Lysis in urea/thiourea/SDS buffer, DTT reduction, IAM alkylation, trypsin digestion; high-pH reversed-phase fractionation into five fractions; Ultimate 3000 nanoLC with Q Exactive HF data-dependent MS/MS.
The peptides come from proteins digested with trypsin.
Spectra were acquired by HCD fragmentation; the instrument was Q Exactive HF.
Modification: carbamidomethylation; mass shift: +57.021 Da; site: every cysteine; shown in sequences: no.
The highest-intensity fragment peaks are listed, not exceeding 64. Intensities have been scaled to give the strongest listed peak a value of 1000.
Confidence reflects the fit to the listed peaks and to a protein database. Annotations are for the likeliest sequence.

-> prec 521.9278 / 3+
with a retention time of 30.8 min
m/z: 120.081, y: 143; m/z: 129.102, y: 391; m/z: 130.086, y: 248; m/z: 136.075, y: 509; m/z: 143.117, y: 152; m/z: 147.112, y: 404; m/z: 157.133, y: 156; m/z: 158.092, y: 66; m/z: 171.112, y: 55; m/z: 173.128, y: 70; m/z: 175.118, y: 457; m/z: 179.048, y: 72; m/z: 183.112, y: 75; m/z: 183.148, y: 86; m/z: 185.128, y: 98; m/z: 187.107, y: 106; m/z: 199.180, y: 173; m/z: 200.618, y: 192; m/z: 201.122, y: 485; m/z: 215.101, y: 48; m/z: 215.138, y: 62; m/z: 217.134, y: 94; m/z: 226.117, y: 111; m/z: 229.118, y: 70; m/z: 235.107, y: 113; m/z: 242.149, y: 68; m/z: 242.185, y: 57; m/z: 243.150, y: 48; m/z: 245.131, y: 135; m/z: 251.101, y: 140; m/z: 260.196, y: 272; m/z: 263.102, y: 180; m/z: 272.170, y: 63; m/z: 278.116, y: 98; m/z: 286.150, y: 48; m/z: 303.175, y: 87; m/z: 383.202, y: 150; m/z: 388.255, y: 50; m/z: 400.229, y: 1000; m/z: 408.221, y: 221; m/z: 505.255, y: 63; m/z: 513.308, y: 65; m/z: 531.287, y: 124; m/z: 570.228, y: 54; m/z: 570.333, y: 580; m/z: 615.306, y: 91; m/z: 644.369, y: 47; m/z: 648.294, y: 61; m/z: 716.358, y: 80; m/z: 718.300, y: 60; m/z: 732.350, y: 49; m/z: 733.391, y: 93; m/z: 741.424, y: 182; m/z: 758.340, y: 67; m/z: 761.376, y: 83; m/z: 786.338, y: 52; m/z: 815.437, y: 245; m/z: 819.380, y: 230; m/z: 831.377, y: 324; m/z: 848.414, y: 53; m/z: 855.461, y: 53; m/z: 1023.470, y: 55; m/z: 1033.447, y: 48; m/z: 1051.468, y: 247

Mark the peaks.
136.075 = Imm-Y, 143.117 = internal GI-CO, 158.092 = y(1)-NH3, 171.112 = internal GI, 175.118 = y(1), 200.618 = y(3)++, 215.138 = b(2), 226.117 = internal PQ, 286.150 = y(2)-NH3, 303.175 = y(2), 383.202 = y(3)-NH3, 400.229 = y(3), 513.308 = y(4), 570.333 = y(5), 615.306 = b(5), 716.358 = b(6), 733.391 = y(6), 831.377 = b(7), 848.414 = y(7), 1023.470 = a(9), 1033.447 = b(9)-H2O, 1051.468 = b(9)

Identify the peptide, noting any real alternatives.
LTRDETN(+0.98)YGIPQR
Probability correct: 0.99

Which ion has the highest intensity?
m/z 400.229: y(3), the last 3 residues (PQR), charge 1+.

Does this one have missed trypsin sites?
1, after R3.

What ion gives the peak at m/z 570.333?
Peak m/z 570.333 -> y(5): the last 5 residues (GIPQR), charge 1+.